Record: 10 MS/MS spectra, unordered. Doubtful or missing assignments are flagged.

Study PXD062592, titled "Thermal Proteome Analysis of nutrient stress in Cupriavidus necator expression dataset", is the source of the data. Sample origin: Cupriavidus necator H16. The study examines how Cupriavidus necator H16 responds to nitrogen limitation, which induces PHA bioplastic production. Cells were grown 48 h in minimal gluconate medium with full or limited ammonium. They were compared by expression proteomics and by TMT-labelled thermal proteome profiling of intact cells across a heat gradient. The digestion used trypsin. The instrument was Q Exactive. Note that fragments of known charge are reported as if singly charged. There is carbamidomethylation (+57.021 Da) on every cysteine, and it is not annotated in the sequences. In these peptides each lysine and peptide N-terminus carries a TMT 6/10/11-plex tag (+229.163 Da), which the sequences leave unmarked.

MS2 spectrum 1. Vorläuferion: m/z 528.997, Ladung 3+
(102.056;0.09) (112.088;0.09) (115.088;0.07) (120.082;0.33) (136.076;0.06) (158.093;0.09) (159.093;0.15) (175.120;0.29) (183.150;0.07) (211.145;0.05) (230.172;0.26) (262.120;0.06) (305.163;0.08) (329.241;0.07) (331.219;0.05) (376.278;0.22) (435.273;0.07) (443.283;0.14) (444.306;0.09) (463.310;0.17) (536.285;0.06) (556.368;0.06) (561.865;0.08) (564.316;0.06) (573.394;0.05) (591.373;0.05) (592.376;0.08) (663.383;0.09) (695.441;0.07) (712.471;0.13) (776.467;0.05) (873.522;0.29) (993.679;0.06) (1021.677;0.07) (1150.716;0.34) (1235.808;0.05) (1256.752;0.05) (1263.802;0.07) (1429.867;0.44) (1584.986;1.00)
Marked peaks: 175.120 [y1], 435.273 [y3], 564.316 [y4], 663.383 [y5], 776.467 [y6], 873.522 [y7], 1256.752 [y10], 329.241 [b1], 443.283 [b2], 556.368 [b3], 712.471 [b4], 1021.677 [b7], 1150.716 [b8], 1263.802 [b9], 158.093 [y1-NH3], 305.163 [y2-NH3], 695.441 [b4-NH3], 993.679 [a7], 1235.808 [a9], 1584.986 [parent], 183.150 [internal PL-CO], 211.145 [internal PL], 102.056 [Imm-E], 112.088 [Imm-R-NH3], 120.082 [Imm-F], 230.172 [intact tag]
Best match: VNLRPLVEIFR
Chance of being right: 99%
Matched intensity: 71%; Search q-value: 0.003; Residues whose order the peaks leave open: none

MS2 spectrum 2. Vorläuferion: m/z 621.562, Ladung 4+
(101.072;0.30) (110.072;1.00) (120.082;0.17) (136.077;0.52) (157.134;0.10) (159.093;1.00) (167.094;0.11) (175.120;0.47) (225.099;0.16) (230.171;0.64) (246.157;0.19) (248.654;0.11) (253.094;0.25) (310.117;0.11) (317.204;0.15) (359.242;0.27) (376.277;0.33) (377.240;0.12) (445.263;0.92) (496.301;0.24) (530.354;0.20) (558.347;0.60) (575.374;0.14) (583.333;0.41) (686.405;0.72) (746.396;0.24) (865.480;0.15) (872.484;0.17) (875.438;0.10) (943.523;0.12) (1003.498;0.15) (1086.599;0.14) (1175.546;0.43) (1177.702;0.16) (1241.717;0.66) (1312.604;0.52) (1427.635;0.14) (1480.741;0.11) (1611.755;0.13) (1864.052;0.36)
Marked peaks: 175.120 [y1], 246.157 [y2], 359.242 [y3], 496.301 [y4], 248.654 [y4++], 583.333 [y5], 746.396 [y6], 875.438 [y7], 1003.498 [y8], 1175.546 [y10], 1312.604 [y11], 1427.635 [y12], 1611.755 [y14], 317.204 [b1], 445.263 [b2], 558.347 [b3], 686.405 [b4], 872.484 [b5], 943.523 [b6], 1480.741 [b11], 530.354 [a3], 225.099 [internal SH], 253.094 [internal DH], 310.117 [internal DHG], 101.072 [Imm-Q], 110.072 [Imm-H], 136.077 [Imm-Y], 159.093 [Imm-W], 230.171 [intact tag]
Best match: SQLQWAIDHGDQEYSHLAR
Chance of being right: 99%
Matched intensity: 81%; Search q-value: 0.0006; Residues whose order the peaks leave open: G10-D11

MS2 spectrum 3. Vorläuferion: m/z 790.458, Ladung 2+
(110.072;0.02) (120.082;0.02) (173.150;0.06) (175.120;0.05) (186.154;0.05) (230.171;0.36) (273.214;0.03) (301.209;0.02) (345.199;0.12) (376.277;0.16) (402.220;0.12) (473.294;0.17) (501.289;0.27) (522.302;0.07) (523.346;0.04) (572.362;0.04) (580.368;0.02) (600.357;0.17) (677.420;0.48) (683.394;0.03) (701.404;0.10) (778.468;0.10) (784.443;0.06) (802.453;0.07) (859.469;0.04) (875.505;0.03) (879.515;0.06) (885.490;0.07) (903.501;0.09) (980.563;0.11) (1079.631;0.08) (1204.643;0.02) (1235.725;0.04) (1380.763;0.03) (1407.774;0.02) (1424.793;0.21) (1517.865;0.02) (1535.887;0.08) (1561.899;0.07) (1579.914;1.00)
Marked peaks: 376.277 [y1], 523.346 [y2], 580.368 [y3], 677.420 [y4], 778.468 [y5], 879.515 [y6], 980.563 [y7], 1079.631 [y8], 1235.725 [y10], 345.199 [b1], 402.220 [b2], 501.289 [b3], 600.357 [b4], 701.404 [b5], 802.453 [b6], 903.501 [b7], 1204.643 [b10], 683.394 [b5-H2O], 784.443 [b6-H2O], 885.490 [b7-H2O], 473.294 [a3], 572.362 [a4], 875.505 [a7], 1579.914 [parent], 120.082 [Imm-F], 230.171 [intact tag]
Best match: DGVVTTTPGFK
Chance of being right: 99%
Matched intensity: 83%; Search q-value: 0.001; Residues whose order the peaks leave open: none

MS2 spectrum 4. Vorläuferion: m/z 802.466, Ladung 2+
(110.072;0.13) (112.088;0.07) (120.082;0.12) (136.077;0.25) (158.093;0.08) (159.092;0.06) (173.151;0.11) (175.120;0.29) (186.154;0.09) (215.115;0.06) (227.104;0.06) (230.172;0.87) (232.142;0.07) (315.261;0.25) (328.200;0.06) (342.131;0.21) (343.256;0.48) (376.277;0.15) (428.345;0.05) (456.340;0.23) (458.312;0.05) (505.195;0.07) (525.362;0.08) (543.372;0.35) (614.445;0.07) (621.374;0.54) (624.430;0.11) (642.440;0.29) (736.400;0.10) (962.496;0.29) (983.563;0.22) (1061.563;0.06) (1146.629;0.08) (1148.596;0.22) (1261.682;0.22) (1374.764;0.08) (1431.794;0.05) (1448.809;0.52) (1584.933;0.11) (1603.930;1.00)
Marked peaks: 175.120 [y1], 232.142 [y2], 458.312 [y4], 621.374 [y5], 736.400 [y6], 962.496 [y8], 1061.563 [y9], 1148.596 [y10], 1261.682 [y11], 343.256 [b1], 456.340 [b2], 543.372 [b3], 642.440 [b4], 983.563 [b7], 1146.629 [b8], 158.093 [y1-NH3], 215.115 [y2-NH3], 328.200 [y3-NH3], 525.362 [b3-H2O], 624.430 [b4-H2O], 315.261 [a1], 428.345 [a2], 614.445 [a4], 1603.930 [parent], 227.104 [internal PE], 342.131 [internal PED], 505.195 [internal PEDY], 112.088 [Imm-R-NH3], 136.077 [Imm-Y], 230.172 [intact tag]
Best match: LISVPEDYLLGR
Chance of being right: 99%
Matched intensity: 83%; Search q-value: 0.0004; Residues whose order the peaks leave open: P5-E6

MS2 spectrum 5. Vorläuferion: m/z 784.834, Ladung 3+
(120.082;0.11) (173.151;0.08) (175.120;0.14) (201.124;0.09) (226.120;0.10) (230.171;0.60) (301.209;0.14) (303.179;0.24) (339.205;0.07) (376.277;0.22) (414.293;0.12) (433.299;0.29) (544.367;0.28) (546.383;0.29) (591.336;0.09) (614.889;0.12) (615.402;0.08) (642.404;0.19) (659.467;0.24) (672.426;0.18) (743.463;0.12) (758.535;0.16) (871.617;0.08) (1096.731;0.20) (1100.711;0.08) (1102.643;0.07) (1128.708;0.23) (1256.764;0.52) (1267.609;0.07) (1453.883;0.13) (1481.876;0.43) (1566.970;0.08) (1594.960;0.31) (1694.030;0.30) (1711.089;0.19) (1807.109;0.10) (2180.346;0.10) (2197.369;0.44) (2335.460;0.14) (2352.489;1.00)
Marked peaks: 376.277 [y1], 433.299 [y2], 546.383 [y3], 659.467 [y4], 758.535 [y5], 871.617 [y6], 1096.731 [y8], 1711.089 [y11], 301.209 [b1], 414.293 [b2], 642.404 [b4], 1128.708 [b6], 1256.764 [b7], 1481.876 [b9], 1594.960 [b10], 1694.030 [b11], 1807.109 [b12], 1100.711 [a6], 1453.883 [a9], 1566.970 [a10], 2352.489 [parent], 226.120 [internal QP], 339.205 [internal PQL], 230.171 [intact tag]
Best match: ALIDKEQPQLVILGK
Chance of being right: 99%
Matched intensity: 72%; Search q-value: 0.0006; Residues whose order the peaks leave open: I3-D4, K5-E6, P8-Q9

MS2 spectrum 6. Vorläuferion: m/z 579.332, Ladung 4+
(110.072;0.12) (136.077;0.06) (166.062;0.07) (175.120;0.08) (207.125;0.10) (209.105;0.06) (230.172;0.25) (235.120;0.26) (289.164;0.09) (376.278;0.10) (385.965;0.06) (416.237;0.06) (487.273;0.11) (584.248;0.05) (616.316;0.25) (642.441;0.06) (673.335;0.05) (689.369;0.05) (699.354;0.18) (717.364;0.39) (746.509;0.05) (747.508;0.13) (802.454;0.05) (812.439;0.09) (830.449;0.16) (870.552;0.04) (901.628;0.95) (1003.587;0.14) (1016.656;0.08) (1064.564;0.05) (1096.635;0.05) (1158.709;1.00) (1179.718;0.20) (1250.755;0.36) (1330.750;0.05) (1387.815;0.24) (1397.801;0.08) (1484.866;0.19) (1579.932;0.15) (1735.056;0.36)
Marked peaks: 376.278 [y1], 901.628 [y4], 1016.656 [y5], 1179.718 [y6], 1250.755 [y7], 1387.815 [y8], 1484.866 [y9], 416.237 [b2], 487.273 [b3], 616.316 [b4], 717.364 [b5], 830.449 [b6], 1064.564 [b8], 1579.932 [y10-H2O], 699.354 [b5-H2O], 812.439 [b6-H2O], 689.369 [a5], 802.454 [a6], 207.125 [internal PH-CO], 209.105 [internal HA], 235.120 [internal PH], 584.248 [internal PHAYD], 110.072 [Imm-H], 136.077 [Imm-Y], 230.172 [intact tag]
Best match: DAAETIPHAYDPAKK
Chance of being right: 99%
Matched intensity: 66%; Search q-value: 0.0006; Residues whose order the peaks leave open: D1-A2, P12-K14

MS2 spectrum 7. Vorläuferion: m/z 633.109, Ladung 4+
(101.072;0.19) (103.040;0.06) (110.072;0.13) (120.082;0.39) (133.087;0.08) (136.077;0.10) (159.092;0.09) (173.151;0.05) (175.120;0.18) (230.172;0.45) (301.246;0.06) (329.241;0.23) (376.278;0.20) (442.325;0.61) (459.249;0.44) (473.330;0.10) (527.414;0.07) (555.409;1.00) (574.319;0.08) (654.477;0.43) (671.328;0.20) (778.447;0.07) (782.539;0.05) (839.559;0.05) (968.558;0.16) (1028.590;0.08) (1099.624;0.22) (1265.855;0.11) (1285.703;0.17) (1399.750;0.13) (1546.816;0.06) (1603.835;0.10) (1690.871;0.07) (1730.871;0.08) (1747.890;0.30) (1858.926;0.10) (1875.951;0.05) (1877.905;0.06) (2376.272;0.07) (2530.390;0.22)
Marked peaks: 175.120 [y1], 459.249 [y3], 671.328 [y5], 1028.590 [y6], 1099.624 [y7], 1285.703 [y8], 1399.750 [y9], 1546.816 [y10], 1603.835 [y11], 1690.871 [y12], 1747.890 [y13], 1875.951 [y14], 329.241 [b1], 442.325 [b2], 555.409 [b3], 654.477 [b4], 782.539 [b5], 839.559 [b6], 1730.871 [y13-NH3], 1858.926 [y14-NH3], 301.246 [a1], 527.414 [a3], 101.072 [Imm-Q], 110.072 [Imm-H], 120.082 [Imm-F], 159.092 [Imm-W], 230.172 [intact tag]
Best match: VLLVQGSGFNWAKPDHFR
Chance of being right: 99%
Matched intensity: 81%; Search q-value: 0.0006; Residues whose order the peaks leave open: P14-D15, H16-F17

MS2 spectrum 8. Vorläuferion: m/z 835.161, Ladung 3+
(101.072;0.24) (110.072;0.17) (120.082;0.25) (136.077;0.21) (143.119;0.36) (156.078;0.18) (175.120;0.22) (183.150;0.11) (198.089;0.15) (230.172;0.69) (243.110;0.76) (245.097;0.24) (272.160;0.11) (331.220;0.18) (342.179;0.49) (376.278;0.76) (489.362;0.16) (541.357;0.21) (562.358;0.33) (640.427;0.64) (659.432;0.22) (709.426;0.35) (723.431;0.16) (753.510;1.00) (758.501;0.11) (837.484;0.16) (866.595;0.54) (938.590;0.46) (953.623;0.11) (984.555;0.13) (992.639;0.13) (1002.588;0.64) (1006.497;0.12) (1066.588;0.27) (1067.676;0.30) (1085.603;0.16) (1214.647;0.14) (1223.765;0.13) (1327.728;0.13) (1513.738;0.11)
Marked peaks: 376.278 [y1], 489.362 [y2], 723.431 [y4], 1066.588 [y7], 331.220 [b1], 541.357 [b3], 640.427 [b4], 753.510 [b5], 866.595 [b6], 953.623 [b7], 1067.676 [b9], 1223.765 [b11], 659.432 [y4-CH4SO], 758.501 [y5-CH4SO], 1002.588 [y7-CH4SO], 992.639 [b8-H2O], 272.160 [internal GLT], 230.172 [intact tag]
Best match: TPIVLISGGVGLTPM[Oxidation]VSM[Oxidation]LK
Chance of being right: 99%
Matched intensity: 54%; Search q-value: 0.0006; Residues whose order the peaks leave open: P2-I3, V10-G11, L12-T13, P14-V16, S17-M18

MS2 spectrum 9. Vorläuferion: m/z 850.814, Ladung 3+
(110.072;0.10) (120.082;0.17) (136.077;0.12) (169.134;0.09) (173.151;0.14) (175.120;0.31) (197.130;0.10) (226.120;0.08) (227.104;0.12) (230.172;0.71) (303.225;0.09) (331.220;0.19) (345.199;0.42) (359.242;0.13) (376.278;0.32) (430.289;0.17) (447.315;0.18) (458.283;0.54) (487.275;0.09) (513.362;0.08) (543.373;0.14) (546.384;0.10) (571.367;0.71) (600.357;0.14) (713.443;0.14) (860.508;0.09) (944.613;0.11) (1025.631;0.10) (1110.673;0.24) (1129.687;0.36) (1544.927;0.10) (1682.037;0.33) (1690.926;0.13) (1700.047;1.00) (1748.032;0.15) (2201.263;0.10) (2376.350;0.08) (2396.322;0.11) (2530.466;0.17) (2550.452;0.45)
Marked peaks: 175.120 [y1], 359.242 [y3], 944.613 [y6], 1690.926 [y12], 487.275 [b2], 600.357 [b3], 713.443 [b4], 860.508 [b5], 2376.350 [b16], 331.220 [a1], 120.082 [Imm-F], 136.077 [Imm-Y], 230.172 [intact tag]
Best match: EQIIFPEIEYDKIDALR
Chance of being right: 90%
Matched intensity: 27%; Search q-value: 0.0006; Residues whose order the peaks leave open: E1-Q2, P6-D11, K12-D14, A15-L16

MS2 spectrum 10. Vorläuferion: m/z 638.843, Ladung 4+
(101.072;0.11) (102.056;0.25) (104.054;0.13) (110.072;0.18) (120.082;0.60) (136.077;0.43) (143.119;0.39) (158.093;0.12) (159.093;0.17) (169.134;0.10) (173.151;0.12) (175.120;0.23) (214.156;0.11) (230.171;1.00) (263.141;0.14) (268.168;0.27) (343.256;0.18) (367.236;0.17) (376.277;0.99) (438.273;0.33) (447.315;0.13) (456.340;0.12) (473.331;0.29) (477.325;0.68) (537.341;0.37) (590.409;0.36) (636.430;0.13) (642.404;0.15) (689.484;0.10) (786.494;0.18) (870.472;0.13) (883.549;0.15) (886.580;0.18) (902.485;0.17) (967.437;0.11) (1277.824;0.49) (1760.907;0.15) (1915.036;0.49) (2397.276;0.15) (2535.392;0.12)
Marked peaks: 376.277 [y1], 477.325 [y2], 590.409 [y3], 343.256 [b1], 456.340 [b2], 102.056 [Imm-E], 104.054 [Imm-M], 230.171 [intact tag]
Best match: LIGAM[Oxidation]GTSGGAAEIEEETLTK
Chance of being right: 80%